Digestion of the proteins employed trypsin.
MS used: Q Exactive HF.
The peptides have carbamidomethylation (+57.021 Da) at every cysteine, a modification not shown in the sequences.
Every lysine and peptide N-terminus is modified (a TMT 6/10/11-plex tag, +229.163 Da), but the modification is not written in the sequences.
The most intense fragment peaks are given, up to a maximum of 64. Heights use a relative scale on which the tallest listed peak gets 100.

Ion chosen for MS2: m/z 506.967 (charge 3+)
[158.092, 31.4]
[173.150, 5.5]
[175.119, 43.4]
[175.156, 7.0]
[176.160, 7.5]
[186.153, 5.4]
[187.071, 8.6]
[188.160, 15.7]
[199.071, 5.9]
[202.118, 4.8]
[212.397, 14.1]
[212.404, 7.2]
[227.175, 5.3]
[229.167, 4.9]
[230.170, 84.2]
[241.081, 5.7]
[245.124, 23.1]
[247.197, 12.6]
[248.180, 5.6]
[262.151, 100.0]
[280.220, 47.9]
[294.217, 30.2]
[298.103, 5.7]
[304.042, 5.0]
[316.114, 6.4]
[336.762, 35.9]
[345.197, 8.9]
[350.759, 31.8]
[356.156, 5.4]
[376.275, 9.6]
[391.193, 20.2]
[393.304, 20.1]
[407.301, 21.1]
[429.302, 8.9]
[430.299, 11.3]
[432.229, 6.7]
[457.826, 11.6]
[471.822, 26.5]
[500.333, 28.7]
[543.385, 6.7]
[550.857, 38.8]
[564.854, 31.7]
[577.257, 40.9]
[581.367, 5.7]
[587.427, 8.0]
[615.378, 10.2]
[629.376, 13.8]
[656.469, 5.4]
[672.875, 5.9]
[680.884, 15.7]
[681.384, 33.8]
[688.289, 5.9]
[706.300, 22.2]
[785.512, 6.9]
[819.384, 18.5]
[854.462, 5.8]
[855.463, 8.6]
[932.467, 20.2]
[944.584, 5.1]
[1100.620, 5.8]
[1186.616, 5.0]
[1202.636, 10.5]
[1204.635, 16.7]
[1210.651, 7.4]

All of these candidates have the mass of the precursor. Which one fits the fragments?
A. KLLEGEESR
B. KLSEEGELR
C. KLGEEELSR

A fits best.

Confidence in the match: very high
Fragment ions: 262.151 -> y2; 230.170 -> tag ion; 175.119 -> y1; 577.257 -> y5; 350.759 -> b2^2+; 564.854 -> b6^2+; 158.092 -> y1-NH3; 294.217 -> b1^2+; 500.333 -> b5^2+; 471.822 -> b4^2+; 245.124 -> y2-NH3; 706.300 -> y6; 407.301 -> b3^2+; 391.193 -> y3; 932.467 -> y8; 819.384 -> y7; 629.376 -> b7^2+; 187.071 -> int. EG; 587.427 -> b1; 316.114 -> int. EGE; 688.289 -> y6-H2O; 298.103 -> int. EGE-H2O; 227.175 -> int. LL